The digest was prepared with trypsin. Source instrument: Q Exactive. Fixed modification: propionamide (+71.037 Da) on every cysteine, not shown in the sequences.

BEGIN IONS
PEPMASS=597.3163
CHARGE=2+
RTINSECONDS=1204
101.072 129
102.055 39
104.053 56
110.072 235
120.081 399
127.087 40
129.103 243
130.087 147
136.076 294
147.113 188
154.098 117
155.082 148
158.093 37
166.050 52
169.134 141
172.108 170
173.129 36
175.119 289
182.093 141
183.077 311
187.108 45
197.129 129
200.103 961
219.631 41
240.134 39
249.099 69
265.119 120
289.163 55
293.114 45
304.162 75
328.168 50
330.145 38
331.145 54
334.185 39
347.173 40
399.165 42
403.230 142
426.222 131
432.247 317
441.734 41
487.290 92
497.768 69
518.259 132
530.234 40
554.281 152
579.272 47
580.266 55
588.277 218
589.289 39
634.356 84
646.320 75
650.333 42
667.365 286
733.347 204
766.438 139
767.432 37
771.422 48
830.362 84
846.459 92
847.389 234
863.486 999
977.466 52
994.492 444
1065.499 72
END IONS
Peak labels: 101.072 -> imm Q, 104.053 -> imm M, 110.072 -> imm H, 158.093 -> y1-NH3, 169.134 -> int PV-CO, 172.108 -> a2, 175.119 -> y1, 182.093 -> b2-H2O, 183.077 -> b2-NH3, 197.129 -> int PV, 200.103 -> b2, 289.163 -> y2, 328.168 -> int MPV, 331.145 -> b3, 334.185 -> y5++, 426.222 -> y3, 432.247 -> y7++, 497.768 -> y8++, 554.281 -> y4, 650.333 -> y5-NH3, 667.365 -> y5, 766.438 -> y6, 846.459 -> y7-NH3, 863.486 -> y7
Ranked matches: {"AQMPVLQHNR": "99%"}
Mods: none
Theoretical neutral mass: 1192.6135 Da
Precursor error: +3.8 ppm
Bond coverage: 8 of 9
Neutral mass: 1192.618 Da
Order taken from the database: A1-Q2
Apparently also in the isolation window: QAFNSQDVER/2 at m/z 597.28, with 304.162 -> y2, 347.173 -> b3, 403.230 -> y3, 518.259 -> y4, 646.320 -> y5, 733.347 -> y6, 847.389 -> y7, 1065.499 -> y9